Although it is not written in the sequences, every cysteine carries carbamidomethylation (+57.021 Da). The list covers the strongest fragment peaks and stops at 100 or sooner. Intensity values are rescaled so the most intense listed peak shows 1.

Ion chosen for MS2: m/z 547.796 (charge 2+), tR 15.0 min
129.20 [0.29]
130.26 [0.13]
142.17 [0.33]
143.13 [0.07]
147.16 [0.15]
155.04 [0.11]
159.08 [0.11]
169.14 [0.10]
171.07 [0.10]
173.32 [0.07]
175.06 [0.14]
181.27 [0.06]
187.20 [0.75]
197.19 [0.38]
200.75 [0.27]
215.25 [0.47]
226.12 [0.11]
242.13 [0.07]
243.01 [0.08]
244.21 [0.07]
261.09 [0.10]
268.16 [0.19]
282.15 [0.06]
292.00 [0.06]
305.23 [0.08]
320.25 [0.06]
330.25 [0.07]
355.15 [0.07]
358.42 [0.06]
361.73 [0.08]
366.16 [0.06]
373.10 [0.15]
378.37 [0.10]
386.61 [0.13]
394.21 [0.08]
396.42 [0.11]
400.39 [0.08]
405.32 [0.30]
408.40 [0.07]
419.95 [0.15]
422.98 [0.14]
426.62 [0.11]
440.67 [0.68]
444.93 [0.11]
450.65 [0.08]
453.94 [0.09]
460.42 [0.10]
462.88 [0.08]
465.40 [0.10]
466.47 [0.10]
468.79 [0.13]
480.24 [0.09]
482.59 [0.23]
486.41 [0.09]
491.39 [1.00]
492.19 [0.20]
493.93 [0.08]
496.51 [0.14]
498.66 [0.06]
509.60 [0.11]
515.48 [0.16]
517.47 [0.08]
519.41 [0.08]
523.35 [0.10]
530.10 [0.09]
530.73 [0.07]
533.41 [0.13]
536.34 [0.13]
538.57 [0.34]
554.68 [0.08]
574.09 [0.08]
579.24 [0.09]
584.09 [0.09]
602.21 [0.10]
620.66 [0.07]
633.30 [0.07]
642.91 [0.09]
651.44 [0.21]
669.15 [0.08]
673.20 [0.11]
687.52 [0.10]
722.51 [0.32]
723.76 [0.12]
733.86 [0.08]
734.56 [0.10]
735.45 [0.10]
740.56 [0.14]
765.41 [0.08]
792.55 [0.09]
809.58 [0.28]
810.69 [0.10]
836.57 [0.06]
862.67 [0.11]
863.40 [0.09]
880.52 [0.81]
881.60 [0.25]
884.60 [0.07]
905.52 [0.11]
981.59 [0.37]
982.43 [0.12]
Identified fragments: 147.16 (y1), 261.09 (y2), 408.40 (y3), 536.34 (y4), 651.44 (y5), 722.51 (y6), 361.73 (y6²⁺), 809.58 (y7), 405.32 (y7²⁺), 880.52 (y8), 440.67 (y8²⁺), 981.59 (y9), 491.39 (y9²⁺), 215.25 (b2), 687.52 (b7), 129.20 (y1-H2O), 519.41 (y4-NH3), 197.19 (b2-H2O), 268.16 (b3-H2O), 355.15 (b4-H2O), 187.20 (a2), 538.57 (precursor-H2O²⁺), 810.69 (y7 13C), 881.60 (y8 13C), 982.43 (y9 13C)
Top hit: ITASADKFNK, probability 99%
Monoisotopic mass: 1093.5768 Da
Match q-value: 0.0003
Source protein: Glycogen debranching enzyme (glgX, A0A1S1P9I3)
Precursor neutral mass: 1093.577 Da
Order not shown by the fragments: none

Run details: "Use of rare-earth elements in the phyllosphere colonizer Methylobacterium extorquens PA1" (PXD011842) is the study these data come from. organism=Methylorubrum extorquens PA1. Digestion protease: trypsin. MS2 spectra: HCD, acquired on Orbitrap Fusion. Fragment m/z values are accurate only to about 0.5.